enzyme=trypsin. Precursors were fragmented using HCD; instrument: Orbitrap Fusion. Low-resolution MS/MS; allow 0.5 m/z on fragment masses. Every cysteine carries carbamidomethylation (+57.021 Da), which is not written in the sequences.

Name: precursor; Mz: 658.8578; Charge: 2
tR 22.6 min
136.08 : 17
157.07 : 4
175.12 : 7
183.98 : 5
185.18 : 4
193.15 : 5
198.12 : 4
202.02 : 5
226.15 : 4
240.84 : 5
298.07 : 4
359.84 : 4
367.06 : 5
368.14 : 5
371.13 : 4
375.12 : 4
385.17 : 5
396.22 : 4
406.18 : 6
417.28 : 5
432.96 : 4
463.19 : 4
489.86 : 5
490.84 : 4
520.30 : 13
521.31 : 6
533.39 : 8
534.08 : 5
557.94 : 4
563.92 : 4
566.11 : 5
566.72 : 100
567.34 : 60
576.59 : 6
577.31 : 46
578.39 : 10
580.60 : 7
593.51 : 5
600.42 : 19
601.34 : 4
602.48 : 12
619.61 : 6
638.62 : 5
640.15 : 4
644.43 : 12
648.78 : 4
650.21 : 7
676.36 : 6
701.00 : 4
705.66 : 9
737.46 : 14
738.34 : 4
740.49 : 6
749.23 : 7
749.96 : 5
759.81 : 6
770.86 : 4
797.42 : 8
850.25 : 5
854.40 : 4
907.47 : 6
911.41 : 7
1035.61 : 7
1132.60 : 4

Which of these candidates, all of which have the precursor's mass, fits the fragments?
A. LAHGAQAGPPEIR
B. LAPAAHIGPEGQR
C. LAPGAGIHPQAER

Option C, LAPGAGIHPQAER. The counts of b and y ions that match are 7 for A, 7 for B and 13 for C.

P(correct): 99%
Explained peaks: 175.12 is y1, 566.72 is y11^2, 580.60 is b7, 600.42 is y5, 601.34 is y5 M+1, 602.48 is y12^2, 737.46 is y6, 738.34 is y6 M+1, 907.47 is y8, 1035.61 is y10, 1132.60 is y11